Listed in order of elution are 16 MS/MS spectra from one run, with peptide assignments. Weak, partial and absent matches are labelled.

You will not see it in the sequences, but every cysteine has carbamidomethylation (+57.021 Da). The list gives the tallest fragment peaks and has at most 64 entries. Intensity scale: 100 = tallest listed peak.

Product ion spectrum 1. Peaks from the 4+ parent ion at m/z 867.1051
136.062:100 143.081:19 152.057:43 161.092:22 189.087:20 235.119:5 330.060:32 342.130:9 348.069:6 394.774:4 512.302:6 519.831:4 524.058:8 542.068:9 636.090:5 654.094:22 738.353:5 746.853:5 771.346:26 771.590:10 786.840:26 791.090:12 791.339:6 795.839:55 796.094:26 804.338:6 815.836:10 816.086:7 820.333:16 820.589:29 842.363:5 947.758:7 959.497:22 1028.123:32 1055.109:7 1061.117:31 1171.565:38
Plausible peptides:
- STPEDHRNS[Phospho]STETDQQPHS[Phospho]PDSSSSVHSIR (15%)
- STPEDHRNSS[Phospho]TETDQQPHS[Phospho]PDSSSSVHSIR (15%)
- STPEDHRNSST[Phospho]ETDQQPHS[Phospho]PDSSSSVHSIR (10%)
- STPEDHRNSSTET[Phospho]DQQPHS[Phospho]PDSSSSVHSIR (10%)
Fragment matches, taking the likeliest candidate:
136.062 100 n/a
143.081 19 n/a
152.057 43 n/a
161.092 22 a_2
189.087 20 b_2
235.119 5 n/a
330.060 32 n/a
342.130 9 int. PED
348.069 6 n/a
394.774 4 n/a
512.302 6 y_4
519.831 4 n/a
524.058 8 n/a
542.068 9 n/a
636.090 5 n/a
654.094 22 n/a
738.353 5 n/a
746.853 5 n/a
771.346 26 n/a
771.590 10 n/a
786.840 26 y_14^2
791.090 12 n/a
791.339 6 n/a
795.839 55 n/a
796.094 26 n/a
804.338 6 n/a
815.836 10 n/a
816.086 7 n/a
820.333 16 n/a
820.589 29 n/a
842.363 5 y_15-NH3^2
947.758 7 n/a
959.497 22 y_9
1028.123 32 n/a
1055.109 7 n/a
1061.117 31 n/a
1171.565 38 y_11

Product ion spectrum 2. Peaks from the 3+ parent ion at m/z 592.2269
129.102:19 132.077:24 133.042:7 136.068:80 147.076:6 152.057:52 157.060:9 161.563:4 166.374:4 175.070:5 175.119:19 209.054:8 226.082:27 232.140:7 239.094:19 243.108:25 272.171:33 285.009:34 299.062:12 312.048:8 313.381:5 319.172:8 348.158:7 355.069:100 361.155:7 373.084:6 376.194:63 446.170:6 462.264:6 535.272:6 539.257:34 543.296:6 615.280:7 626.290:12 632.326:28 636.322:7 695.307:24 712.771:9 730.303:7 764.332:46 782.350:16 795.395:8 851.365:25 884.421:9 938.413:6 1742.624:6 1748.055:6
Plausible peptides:
- NQGGYGGSSSSS[Phospho]SYGSGR (90%)
Calculated mass: 1773.6591 Da
Stretches of unproven order: N1-Q2, G3-S12
Fragment matches:
129.102 19 n/a
132.077 24 n/a
133.042 7 n/a
136.068 80 n/a
147.076 6 n/a
152.057 52 n/a
157.060 9 n/a
161.563 4 n/a
166.374 4 n/a
175.070 5 n/a
175.119 19 y_1
209.054 8 n/a
226.082 27 b_2-NH3
232.140 7 y_2
239.094 19 n/a
243.108 25 b_2
272.171 33 n/a
285.009 34 n/a
299.062 12 n/a
312.048 8 n/a
313.381 5 n/a
319.172 8 y_3
348.158 7 y_7-H3PO4^2
355.069 100 n/a
361.155 7 n/a
373.084 6 n/a
376.194 63 y_4
446.170 6 n/a
462.264 6 n/a
535.272 6 n/a
539.257 34 y_5
543.296 6 n/a
615.280 7 n/a
626.290 12 y_6
632.326 28 n/a
636.322 7 n/a
695.307 24 y_7-H3PO4
712.771 9 n/a
730.303 7 n/a
764.332 46 n/a
782.350 16 n/a
795.395 8 n/a
851.365 25 n/a
884.421 9 n/a
938.413 6 n/a
1742.624 6 n/a
1748.055 6 n/a

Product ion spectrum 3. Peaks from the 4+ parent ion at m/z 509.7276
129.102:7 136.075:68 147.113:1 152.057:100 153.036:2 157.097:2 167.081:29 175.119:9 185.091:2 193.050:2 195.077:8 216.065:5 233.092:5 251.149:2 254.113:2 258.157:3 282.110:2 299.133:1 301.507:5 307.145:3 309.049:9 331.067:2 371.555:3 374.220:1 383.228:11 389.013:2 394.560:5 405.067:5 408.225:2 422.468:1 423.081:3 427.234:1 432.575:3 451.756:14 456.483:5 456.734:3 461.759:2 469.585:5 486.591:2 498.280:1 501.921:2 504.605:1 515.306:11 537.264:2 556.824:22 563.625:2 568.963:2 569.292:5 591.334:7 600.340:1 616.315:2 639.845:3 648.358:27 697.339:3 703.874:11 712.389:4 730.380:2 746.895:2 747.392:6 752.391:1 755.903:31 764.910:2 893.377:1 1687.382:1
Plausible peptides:
- YS[Phospho]PSQNS[Phospho]PIHHIPSRR (95%)
Calculated mass: 2034.8826 Da
Source protein: Bcl-2-associated transcription factor 1 (BCLAF1, Q9NYF8)
Stretches of unproven order: Y1-S2, P3-Q5, N6-S7, P8-I9, H11-I12, P13-R15
Fragment matches:
129.102 7 n/a
136.075 68 immonium Y
147.113 1 n/a
152.057 100 n/a
153.036 2 n/a
157.097 2 int. PS-CO
167.081 29 int. PS-H2O
175.119 9 y_1
185.091 2 int. PS
193.050 2 n/a
195.077 8 n/a
216.065 5 n/a
233.092 5 b_2-H3PO4
251.149 2 int. IH
254.113 2 n/a
258.157 3 y_4^2
282.110 2 n/a
299.133 1 n/a
301.507 5 y_7^3
307.145 3 n/a
309.049 9 n/a
331.067 2 b_2
371.555 3 y_9^3
374.220 1 y_6-H2O^2
383.228 11 y_6^2
389.013 2 n/a
394.560 5 n/a
405.067 5 n/a
408.225 2 n/a
422.468 1 n/a
423.081 3 n/a
427.234 1 n/a
432.575 3 n/a
451.756 14 y_7^2
456.483 5 n/a
456.734 3 n/a
461.759 2 n/a
469.585 5 n/a
486.591 2 n/a
498.280 1 y_4-NH3
501.921 2 n/a
504.605 1 n/a
515.306 11 y_4
537.264 2 n/a
556.824 22 y_9^2
563.625 2 n/a
568.963 2 n/a
569.292 5 n/a
591.334 7 y_10-H3PO4^2
600.340 1 n/a
616.315 2 n/a
639.845 3 n/a
648.358 27 y_11-H3PO4^2
697.339 3 y_11^2
703.874 11 n/a
712.389 4 y_12-H3PO4^2
730.380 2 n/a
746.895 2 n/a
747.392 6 n/a
752.391 1 n/a
755.903 31 y_13-H3PO4^2
764.910 2 n/a
893.377 1 n/a
1687.382 1 n/a

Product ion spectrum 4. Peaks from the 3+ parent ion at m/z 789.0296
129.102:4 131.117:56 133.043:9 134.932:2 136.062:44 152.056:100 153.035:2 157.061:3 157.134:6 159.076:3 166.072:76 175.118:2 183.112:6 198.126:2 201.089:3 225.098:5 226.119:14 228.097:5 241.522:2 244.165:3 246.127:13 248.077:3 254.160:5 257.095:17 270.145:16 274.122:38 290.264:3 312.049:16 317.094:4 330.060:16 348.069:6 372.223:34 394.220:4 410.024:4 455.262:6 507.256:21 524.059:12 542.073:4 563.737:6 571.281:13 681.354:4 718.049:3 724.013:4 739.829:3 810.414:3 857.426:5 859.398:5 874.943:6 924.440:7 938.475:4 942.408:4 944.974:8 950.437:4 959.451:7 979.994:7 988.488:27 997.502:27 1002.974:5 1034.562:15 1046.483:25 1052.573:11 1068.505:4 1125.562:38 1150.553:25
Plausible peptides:
- LCSSAETLESHPDIGKST[Phospho]PQK (80%)
- LCSSAETLESHPDIGKS[Phospho]TPQK (10%)
Source protein: Histone-lysine N-methyltransferase NSD2 (NSD2, O96028)
Fragment matches, taking the likeliest candidate:
129.102 4 y_1-H2O
131.117 56 n/a
133.043 9 immonium C(cam)
134.932 2 n/a
136.062 44 n/a
152.056 100 n/a
153.035 2 n/a
157.061 3 n/a
157.134 6 n/a
159.076 3 n/a
166.072 76 n/a
175.118 2 n/a
183.112 6 n/a
198.126 2 n/a
201.089 3 n/a
225.098 5 n/a
226.119 14 n/a
228.097 5 n/a
241.522 2 n/a
244.165 3 n/a
246.127 13 a_2
248.077 3 n/a
254.160 5 n/a
257.095 17 n/a
270.145 16 n/a
274.122 38 b_2
290.264 3 n/a
312.049 16 n/a
317.094 4 n/a
330.060 16 n/a
348.069 6 n/a
372.223 34 y_3
394.220 4 n/a
410.024 4 n/a
455.262 6 y_4-H3PO4
507.256 21 n/a
524.059 12 n/a
542.073 4 n/a
563.737 6 n/a
571.281 13 n/a
681.354 4 n/a
718.049 3 n/a
724.013 4 n/a
739.829 3 n/a
810.414 3 y_15-H3PO4^2
857.426 5 n/a
859.398 5 y_15^2
874.943 6 y_16-H3PO4^2
924.440 7 n/a
938.475 4 y_8
942.408 4 n/a
944.974 8 n/a
950.437 4 y_17-H2O^2
959.451 7 y_17^2
979.994 7 n/a
988.488 27 n/a
997.502 27 y_19-H3PO4^2
1002.974 5 y_18^2
1034.562 15 n/a
1046.483 25 y_19^2
1052.573 11 y_10-H3PO4
1068.505 4 n/a
1125.562 38 n/a
1150.553 25 y_10

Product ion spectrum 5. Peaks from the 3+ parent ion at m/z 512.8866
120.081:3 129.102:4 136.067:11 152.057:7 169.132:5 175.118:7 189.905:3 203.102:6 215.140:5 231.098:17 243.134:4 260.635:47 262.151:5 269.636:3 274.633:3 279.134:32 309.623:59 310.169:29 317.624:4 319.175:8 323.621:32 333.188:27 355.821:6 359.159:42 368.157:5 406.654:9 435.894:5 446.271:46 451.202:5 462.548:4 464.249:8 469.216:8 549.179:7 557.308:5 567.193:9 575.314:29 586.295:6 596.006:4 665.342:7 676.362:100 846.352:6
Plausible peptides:
- SRSS[Phospho]S[Phospho]PVTELASR (30%)
- S[Phospho]RSSS[Phospho]PVTELASR (30%)
- SRS[Phospho]SS[Phospho]PVTELASR (20%)
- S[Phospho]RSS[Phospho]SPVTELASR (5%)
Source protein: Serine/arginine repetitive matrix protein 2 (SRRM2, Q9UQ35)
Fragment matches, taking the likeliest candidate:
120.081 3 n/a
129.102 4 n/a
136.067 11 n/a
152.057 7 n/a
169.132 5 n/a
175.118 7 y_1
189.905 3 n/a
203.102 6 n/a
215.140 5 n/a
231.098 17 n/a
243.134 4 n/a
260.635 47 n/a
262.151 5 y_2
269.636 3 n/a
274.633 3 n/a
279.134 32 n/a
309.623 59 n/a
310.169 29 n/a
317.624 4 n/a
319.175 8 n/a
323.621 32 n/a
333.188 27 y_3
355.821 6 n/a
359.159 42 n/a
368.157 5 n/a
406.654 9 n/a
435.894 5 n/a
446.271 46 y_4
451.202 5 n/a
462.548 4 n/a
464.249 8 n/a
469.216 8 n/a
549.179 7 n/a
557.308 5 y_5-H2O
567.193 9 b_5-H3PO4
575.314 29 y_5
586.295 6 n/a
596.006 4 n/a
665.342 7 n/a
676.362 100 y_6
846.352 6 n/a

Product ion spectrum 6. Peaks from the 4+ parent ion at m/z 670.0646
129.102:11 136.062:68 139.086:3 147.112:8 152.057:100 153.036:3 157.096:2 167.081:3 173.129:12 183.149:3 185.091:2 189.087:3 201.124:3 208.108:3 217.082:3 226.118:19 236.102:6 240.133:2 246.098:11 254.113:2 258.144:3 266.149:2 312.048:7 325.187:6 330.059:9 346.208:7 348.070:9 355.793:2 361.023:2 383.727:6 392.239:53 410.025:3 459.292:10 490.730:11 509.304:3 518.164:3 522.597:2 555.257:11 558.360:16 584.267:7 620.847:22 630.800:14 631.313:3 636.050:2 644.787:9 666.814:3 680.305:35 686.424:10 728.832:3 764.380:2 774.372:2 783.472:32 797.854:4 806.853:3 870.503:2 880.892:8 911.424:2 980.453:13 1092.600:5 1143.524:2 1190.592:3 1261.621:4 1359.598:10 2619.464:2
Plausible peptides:
- TDSQSVRHS[Phospho]PIAPSS[Phospho]PSPQVLAQK (75%)
- TDSQSVRHS[Phospho]PIAPS[Phospho]SPSPQVLAQK (20%)
Source protein: Inner centromere protein (INCENP, Q9NQS7)
Fragment matches, taking the likeliest candidate:
129.102 11 y_1-H2O
136.062 68 n/a
139.086 3 n/a
147.112 8 y_1
152.057 100 n/a
153.036 3 n/a
157.096 2 n/a
167.081 3 n/a
173.129 12 n/a
183.149 3 n/a
185.091 2 n/a
189.087 3 a_2
201.124 3 n/a
208.108 3 n/a
217.082 3 b_2
226.118 19 n/a
236.102 6 n/a
240.133 2 n/a
246.098 11 n/a
254.113 2 n/a
258.144 3 y_2-NH3
266.149 2 n/a
312.048 7 n/a
325.187 6 int. PQV
330.059 9 n/a
346.208 7 y_3
348.070 9 n/a
355.793 2 n/a
361.023 2 n/a
383.727 6 y_7-NH3^2
392.239 53 y_7^2
410.025 3 n/a
459.292 10 y_4
490.730 11 b_9-H3PO4^2
509.304 3 int. PQVLA
518.164 3 n/a
522.597 2 n/a
555.257 11 n/a
558.360 16 y_5
584.267 7 n/a
620.847 22 n/a
630.800 14 n/a
631.313 3 b_12-H3PO4^2
636.050 2 n/a
644.787 9 b_11^2
666.814 3 n/a
680.305 35 b_12^2
686.424 10 y_6
728.832 3 b_13^2
764.380 2 n/a
774.372 2 b_7
783.472 32 y_7
797.854 4 n/a
806.853 3 b_15-H3PO4^2
870.503 2 y_8
880.892 8 n/a
911.424 2 b_8
980.453 13 b_9-H3PO4
1092.600 5 n/a
1143.524 2 n/a
1190.592 3 b_11-H3PO4
1261.621 4 b_12-H3PO4
1359.598 10 b_12
2619.464 2 n/a

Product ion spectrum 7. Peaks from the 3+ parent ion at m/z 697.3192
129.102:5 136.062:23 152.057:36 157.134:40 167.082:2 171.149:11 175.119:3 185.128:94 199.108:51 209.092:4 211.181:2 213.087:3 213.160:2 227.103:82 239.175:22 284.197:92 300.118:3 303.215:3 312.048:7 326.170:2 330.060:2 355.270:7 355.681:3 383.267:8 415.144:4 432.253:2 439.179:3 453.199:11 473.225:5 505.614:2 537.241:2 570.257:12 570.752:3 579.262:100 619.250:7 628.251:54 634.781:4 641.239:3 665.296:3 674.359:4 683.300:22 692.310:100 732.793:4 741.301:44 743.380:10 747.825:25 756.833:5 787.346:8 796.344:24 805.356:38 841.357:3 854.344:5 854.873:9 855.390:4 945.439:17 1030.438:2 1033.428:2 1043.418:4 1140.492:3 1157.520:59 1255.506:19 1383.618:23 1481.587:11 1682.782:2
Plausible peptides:
- ALVVPEPEPDSDS[Phospho]NQERK (98%)
Calculated mass: 2088.9365 Da
Source protein: E3 ubiquitin-protein ligase BRE1A (RNF20, Q5VTR2)
Stretches of unproven order: A1-L2, P5-E6, P7-E8, P9-D10, S11-D12, N14-Q15, R17-K18
Fragment matches:
129.102 5 y_1-H2O
136.062 23 n/a
152.057 36 n/a
157.134 40 a_2
167.082 2 n/a
171.149 11 n/a
175.119 3 n/a
185.128 94 b_2
199.108 51 int. PE-CO
209.092 4 int. PE-H2O
211.181 2 n/a
213.087 3 int. PD
213.160 2 int. LV
227.103 82 int. PE
239.175 22 n/a
284.197 92 b_3
300.118 3 int. PDS
303.215 3 y_2
312.048 7 n/a
326.170 2 int. VPE
330.060 2 n/a
355.270 7 a_4
355.681 3 n/a
383.267 8 b_4
415.144 4 int. PDSD
432.253 2 y_3
439.179 3 int. PEPD
453.199 11 int. PEPE
473.225 5 y_8-H3PO4^2
505.614 2 n/a
537.241 2 n/a
570.257 12 n/a
570.752 3 n/a
579.262 100 y_10-H3PO4^2
619.250 7 y_10-H2O^2
628.251 54 y_10^2
634.781 4 n/a
641.239 3 int. PEPDSD
665.296 3 n/a
674.359 4 y_5
683.300 22 n/a
692.310 100 y_12-H3PO4^2
732.793 4 y_12-NH3^2
741.301 44 y_12^2
743.380 10 y_6-H3PO4
747.825 25 n/a
756.833 5 y_13-H3PO4^2
787.346 8 n/a
796.344 24 n/a
805.356 38 y_14-H3PO4^2
841.357 3 y_6
854.344 5 y_14^2
854.873 9 n/a
855.390 4 n/a
945.439 17 y_8-H3PO4
1030.438 2 n/a
1033.428 2 n/a
1043.418 4 y_8
1140.492 3 n/a
1157.520 59 y_10-H3PO4
1255.506 19 y_10
1383.618 23 y_12-H3PO4
1481.587 11 y_12
1682.782 2 n/a

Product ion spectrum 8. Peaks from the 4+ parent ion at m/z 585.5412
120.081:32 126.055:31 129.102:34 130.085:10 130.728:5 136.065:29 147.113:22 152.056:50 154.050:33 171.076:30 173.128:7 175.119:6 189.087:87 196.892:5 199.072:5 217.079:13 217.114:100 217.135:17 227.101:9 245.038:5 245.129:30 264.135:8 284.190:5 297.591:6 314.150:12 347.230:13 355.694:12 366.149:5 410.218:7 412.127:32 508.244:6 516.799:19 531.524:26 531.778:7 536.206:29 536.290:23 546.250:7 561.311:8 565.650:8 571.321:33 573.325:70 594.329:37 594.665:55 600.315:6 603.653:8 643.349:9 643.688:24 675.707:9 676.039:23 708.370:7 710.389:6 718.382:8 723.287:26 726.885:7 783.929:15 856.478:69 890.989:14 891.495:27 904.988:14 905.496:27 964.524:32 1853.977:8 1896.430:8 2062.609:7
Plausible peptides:
- SEPFS[Phospho]PSLRPEPPKHPESIK (90%)
Calculated mass: 2338.1359 Da
Source protein: Bromodomain-containing protein 4 (BRD4, O60885)
Stretches of unproven order: S1-E2, P3-S5, P6-E11, P12-K14, P16-E17, S18-I19
Fragment matches:
120.081 32 immonium F
126.055 31 n/a
129.102 34 y_1-H2O
130.085 10 y_1-NH3
130.728 5 n/a
136.065 29 n/a
147.113 22 y_1
152.056 50 n/a
154.050 33 n/a
171.076 30 n/a
173.128 7 n/a
175.119 6 n/a
189.087 87 a_2
196.892 5 n/a
199.072 5 b_2-H2O
217.079 13 b_2
217.114 100 n/a
217.135 17 n/a
227.101 9 n/a
245.038 5 n/a
245.129 30 n/a
264.135 8 n/a
284.190 5 n/a
297.591 6 n/a
314.150 12 n/a
347.230 13 y_3
355.694 12 y_6^2
366.149 5 n/a
410.218 7 n/a
412.127 32 int. PFS[Phospho]
508.244 6 n/a
516.799 19 y_9^2
531.524 26 y_18^4
531.778 7 y_18^4+i
536.206 29 n/a
536.290 23 n/a
546.250 7 n/a
561.311 8 n/a
565.650 8 n/a
571.321 33 y_15^3
573.325 70 y_5
594.329 37 n/a
594.665 55 n/a
600.315 6 n/a
603.653 8 n/a
643.349 9 n/a
643.688 24 n/a
675.707 9 n/a
676.039 23 n/a
708.370 7 y_18^3
710.389 6 y_6
718.382 8 n/a
723.287 26 n/a
726.885 7 n/a
783.929 15 n/a
856.478 69 y_15^2
890.989 14 y_16-H3PO4^2
891.495 27 y_16-H3PO4^2+i
904.988 14 n/a
905.496 27 n/a
964.524 32 y_17-H3PO4^2
1853.977 8 n/a
1896.430 8 n/a
2062.609 7 n/a

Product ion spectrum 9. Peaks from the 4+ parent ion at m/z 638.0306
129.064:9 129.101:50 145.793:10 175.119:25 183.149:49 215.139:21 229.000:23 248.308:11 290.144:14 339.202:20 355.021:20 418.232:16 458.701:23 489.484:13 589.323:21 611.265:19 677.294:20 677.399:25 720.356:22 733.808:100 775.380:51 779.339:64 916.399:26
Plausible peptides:
- KLTAT[Phospho]PT[Phospho]PLGGMTGFHMQTEDR (60%)
- KLT[Phospho]AT[Phospho]PTPLGGMTGFHMQTEDR (15%)
- KLT[Phospho]ATPT[Phospho]PLGGMTGFHMQTEDR (15%)
Source protein: Splicing factor 3B subunit 1 (SF3B1, O75533)
Fragment matches, taking the likeliest candidate:
129.064 9 n/a
129.101 50 n/a
145.793 10 n/a
175.119 25 y_1
183.149 49 n/a
215.139 21 int. LT
229.000 23 n/a
248.308 11 n/a
290.144 14 y_2
339.202 20 n/a
355.021 20 n/a
418.232 16 n/a
458.701 23 y_7^2
489.484 13 n/a
589.323 21 n/a
611.265 19 y_10^2
677.294 20 b_18^3
677.399 25 n/a
720.356 22 n/a
733.808 100 y_13^2
775.380 51 b_7-H3PO4
779.339 64 y_6
916.399 26 y_7

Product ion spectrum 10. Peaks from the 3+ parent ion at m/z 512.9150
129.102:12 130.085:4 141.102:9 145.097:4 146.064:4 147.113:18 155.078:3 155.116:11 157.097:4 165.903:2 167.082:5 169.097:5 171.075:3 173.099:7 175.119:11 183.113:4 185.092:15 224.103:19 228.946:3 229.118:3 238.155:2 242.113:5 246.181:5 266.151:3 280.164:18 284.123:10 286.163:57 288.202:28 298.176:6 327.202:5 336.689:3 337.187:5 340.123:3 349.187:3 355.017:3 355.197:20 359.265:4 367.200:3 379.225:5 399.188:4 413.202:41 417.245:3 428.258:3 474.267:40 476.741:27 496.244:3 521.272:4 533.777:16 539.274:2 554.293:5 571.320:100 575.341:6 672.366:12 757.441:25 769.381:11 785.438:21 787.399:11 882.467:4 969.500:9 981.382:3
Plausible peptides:
- ATSLPS[Phospho]LDTPGELR (90%)
- ATS[Phospho]LPSLDTPGELR (5%)
Calculated mass: 1535.7233 Da
Source protein: Docking protein 3 (DOK3, Q7L591)
Stretches of unproven order: A1-L7
Fragment matches, taking the likeliest candidate:
129.102 12 n/a
130.085 4 n/a
141.102 9 n/a
145.097 4 a_2
146.064 4 n/a
147.113 18 n/a
155.078 3 n/a
155.116 11 n/a
157.097 4 n/a
165.903 2 n/a
167.082 5 n/a
169.097 5 n/a
171.075 3 n/a
173.099 7 n/a
175.119 11 y_1
183.113 4 n/a
185.092 15 n/a
224.103 19 n/a
228.946 3 n/a
229.118 3 int. LD
238.155 2 n/a
242.113 5 b_3-H2O
246.181 5 n/a
266.151 3 n/a
280.164 18 int. SLP-H2O
284.123 10 int. PGE
286.163 57 y_5^2
288.202 28 y_2
298.176 6 int. SLP
327.202 5 n/a
336.689 3 y_6^2
337.187 5 n/a
340.123 3 n/a
349.187 3 n/a
355.017 3 n/a
355.197 20 b_4-H2O
359.265 4 n/a
367.200 3 n/a
379.225 5 n/a
399.188 4 n/a
413.202 41 n/a
417.245 3 y_3
428.258 3 n/a
474.267 40 y_4
476.741 27 n/a
496.244 3 n/a
521.272 4 n/a
533.777 16 y_10-H3PO4^2
539.274 2 n/a
554.293 5 y_5-NH3
571.320 100 y_5
575.341 6 n/a
672.366 12 y_6
757.441 25 n/a
769.381 11 y_7-H2O
785.438 21 n/a
787.399 11 y_7
882.467 4 y_8-H2O
969.500 9 y_9-H3PO4
981.382 3 n/a

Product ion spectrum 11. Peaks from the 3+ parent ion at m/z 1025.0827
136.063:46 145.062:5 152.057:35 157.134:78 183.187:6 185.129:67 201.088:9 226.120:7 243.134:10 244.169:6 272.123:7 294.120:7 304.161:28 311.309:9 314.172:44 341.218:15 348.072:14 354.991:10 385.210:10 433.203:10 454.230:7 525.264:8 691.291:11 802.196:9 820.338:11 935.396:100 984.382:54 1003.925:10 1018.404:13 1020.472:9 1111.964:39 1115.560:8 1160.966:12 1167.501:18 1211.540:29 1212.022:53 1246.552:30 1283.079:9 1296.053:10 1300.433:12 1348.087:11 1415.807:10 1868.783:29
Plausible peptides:
- ALEAASLSQHPPSLCIS[Phospho]DS[Phospho]EEEEEER (85%)
Calculated mass: 3072.2308 Da
Source protein: Ribosomal RNA-processing protein 8 (RRP8, O43159)
Stretches of unproven order: A1-L2, A5-E20, E25-R26
Fragment matches:
136.063 46 n/a
145.062 5 n/a
152.057 35 n/a
157.134 78 a_2
183.187 6 n/a
185.129 67 b_2
201.088 9 n/a
226.120 7 n/a
243.134 10 n/a
244.169 6 n/a
272.123 7 int. EAA
294.120 7 n/a
304.161 28 y_2
311.309 9 n/a
314.172 44 b_3
341.218 15 n/a
348.072 14 n/a
354.991 10 n/a
385.210 10 b_4
433.203 10 y_3
454.230 7 n/a
525.264 8 b_6-H2O
691.291 11 y_5
802.196 9 n/a
820.338 11 y_6
935.396 100 n/a
984.382 54 y_16-H3PO4^2
1003.925 10 n/a
1018.404 13 y_8-H3PO4
1020.472 9 n/a
1111.964 39 n/a
1115.560 8 n/a
1160.966 12 n/a
1167.501 18 n/a
1211.540 29 n/a
1212.022 53 n/a
1246.552 30 n/a
1283.079 9 n/a
1296.053 10 y_22-H3PO4^2
1300.433 12 y_10-H3PO4
1348.087 11 n/a
1415.807 10 n/a
1868.783 29 n/a

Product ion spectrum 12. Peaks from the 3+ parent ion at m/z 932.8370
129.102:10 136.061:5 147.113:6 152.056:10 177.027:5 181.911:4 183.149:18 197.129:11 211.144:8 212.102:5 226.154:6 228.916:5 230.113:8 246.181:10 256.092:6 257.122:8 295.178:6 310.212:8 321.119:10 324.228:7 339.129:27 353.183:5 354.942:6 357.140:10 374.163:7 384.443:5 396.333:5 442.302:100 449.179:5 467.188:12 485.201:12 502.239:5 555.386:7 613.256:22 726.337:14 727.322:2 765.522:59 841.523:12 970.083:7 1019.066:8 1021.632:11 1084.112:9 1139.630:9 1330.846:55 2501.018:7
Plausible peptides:
- EGSTQQLQTTS[Phospho]PKPLVQQPILPVVK (70%)
- EGSTQQLQTT[Phospho]SPKPLVQQPILPVVK (10%)
- EGSTQQLQT[Phospho]TSPKPLVQQPILPVVK (5%)
Source protein: Isoform 3 of RNA-binding protein 26 (RBM26, Q5T8P6-3)
Fragment matches, taking the likeliest candidate:
129.102 10 y_1-H2O
136.061 5 n/a
147.113 6 y_1
152.056 10 n/a
177.027 5 n/a
181.911 4 n/a
183.149 18 int. PL-CO
197.129 11 int. PV
211.144 8 int. PL
212.102 5 int. TQ-H2O
226.154 6 int. PK
228.916 5 n/a
230.113 8 int. TQ
246.181 10 y_2
256.092 6 b_3-H2O
257.122 8 int. QQ
295.178 6 n/a
310.212 8 int. PLV
321.119 10 n/a
324.228 7 int. PIL
339.129 27 n/a
353.183 5 n/a
354.942 6 n/a
357.140 10 b_4-H2O
374.163 7 n/a
384.443 5 n/a
396.333 5 n/a
442.302 100 y_4
449.179 5 n/a
467.188 12 n/a
485.201 12 b_5-H2O
502.239 5 n/a
555.386 7 y_5
613.256 22 b_6-H2O
726.337 14 b_7-H2O
727.322 2 b_7-NH3
765.522 59 y_7
841.523 12 n/a
970.083 7 n/a
1019.066 8 n/a
1021.632 11 y_9
1084.112 9 n/a
1139.630 9 n/a
1330.846 55 y_12
2501.018 7 n/a

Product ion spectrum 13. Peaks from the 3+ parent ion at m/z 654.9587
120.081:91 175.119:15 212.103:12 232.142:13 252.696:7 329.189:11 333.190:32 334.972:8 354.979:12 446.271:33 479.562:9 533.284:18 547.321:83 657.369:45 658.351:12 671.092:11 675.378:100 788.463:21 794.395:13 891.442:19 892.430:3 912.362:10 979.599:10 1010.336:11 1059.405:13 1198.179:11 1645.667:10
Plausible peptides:
- MS[Phospho]SHTETSSFLQTLTGR (20%)
- MSS[Phospho]HTETSSFLQTLTGR (20%)
- MSSHTETS[Phospho]SFLQTLTGR (15%)
- MSSHTET[Phospho]SSFLQTLTGR (15%)
Fragment matches, taking the likeliest candidate:
120.081 91 immonium F
175.119 15 y_1
212.103 12 n/a
232.142 13 y_2
252.696 7 n/a
329.189 11 y_6-H2O^2
333.190 32 y_3
334.972 8 n/a
354.979 12 n/a
446.271 33 y_4
479.562 9 n/a
533.284 18 n/a
547.321 83 y_5
657.369 45 y_6-H2O
658.351 12 y_6-NH3
671.092 11 n/a
675.378 100 y_6
788.463 21 y_7
794.395 13 n/a
891.442 19 n/a
892.430 3 n/a
912.362 10 n/a
979.599 10 n/a
1010.336 11 b_9-H2O
1059.405 13 n/a
1198.179 11 n/a
1645.667 10 n/a

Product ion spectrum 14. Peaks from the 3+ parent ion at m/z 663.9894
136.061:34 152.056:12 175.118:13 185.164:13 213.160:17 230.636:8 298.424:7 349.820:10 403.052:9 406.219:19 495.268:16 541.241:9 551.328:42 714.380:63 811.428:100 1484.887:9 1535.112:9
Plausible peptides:
- VLAGETLS[Phospho]VNDPPDVLDR (45%)
- VLAGET[Phospho]LSVNDPPDVLDR (15%)
Fragment matches, taking the likeliest candidate:
136.061 34 n/a
152.056 12 n/a
175.118 13 y_1
185.164 13 a_2
213.160 17 b_2
230.636 8 n/a
298.424 7 n/a
349.820 10 n/a
403.052 9 n/a
406.219 19 y_7^2
495.268 16 n/a
541.241 9 n/a
551.328 42 n/a
714.380 63 y_6
811.428 100 y_7
1484.887 9 n/a
1535.112 9 n/a

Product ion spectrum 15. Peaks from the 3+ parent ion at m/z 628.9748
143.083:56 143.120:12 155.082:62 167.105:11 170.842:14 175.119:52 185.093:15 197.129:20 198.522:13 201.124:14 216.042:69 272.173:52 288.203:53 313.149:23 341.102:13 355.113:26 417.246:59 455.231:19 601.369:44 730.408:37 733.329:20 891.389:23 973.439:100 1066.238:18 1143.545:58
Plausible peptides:
- AAVPSGASTGIY[Phospho]EALELR (90%)
Calculated mass: 1883.9030 Da
Stretches of unproven order: V3-T9, G10-I11, A14-L15
Fragment matches:
143.083 56 b_2
143.120 12 n/a
155.082 62 n/a
167.105 11 n/a
170.842 14 n/a
175.119 52 y_1
185.093 15 int. PS
197.129 20 int. VP
198.522 13 n/a
201.124 14 n/a
216.042 69 immonium Y(ph)
272.173 52 n/a
288.203 53 y_2
313.149 23 int. PSGA
341.102 13 n/a
355.113 26 n/a
417.246 59 y_3
455.231 19 n/a
601.369 44 y_5
730.408 37 y_6
733.329 20 n/a
891.389 23 n/a
973.439 100 y_7
1066.238 18 n/a
1143.545 58 y_9

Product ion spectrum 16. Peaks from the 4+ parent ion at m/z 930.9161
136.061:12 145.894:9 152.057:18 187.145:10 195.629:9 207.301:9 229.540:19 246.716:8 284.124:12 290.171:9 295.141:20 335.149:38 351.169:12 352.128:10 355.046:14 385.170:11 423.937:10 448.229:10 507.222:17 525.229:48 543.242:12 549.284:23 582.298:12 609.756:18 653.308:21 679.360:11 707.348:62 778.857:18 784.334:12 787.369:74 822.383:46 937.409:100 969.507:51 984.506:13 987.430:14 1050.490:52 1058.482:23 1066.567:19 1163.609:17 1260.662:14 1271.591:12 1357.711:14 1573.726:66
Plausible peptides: no peptide assigned

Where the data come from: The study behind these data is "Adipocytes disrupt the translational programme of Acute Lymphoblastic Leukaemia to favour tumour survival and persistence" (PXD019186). Species sampled: Homo sapiens. Protease used: trypsin. Instrument | Q Exactive.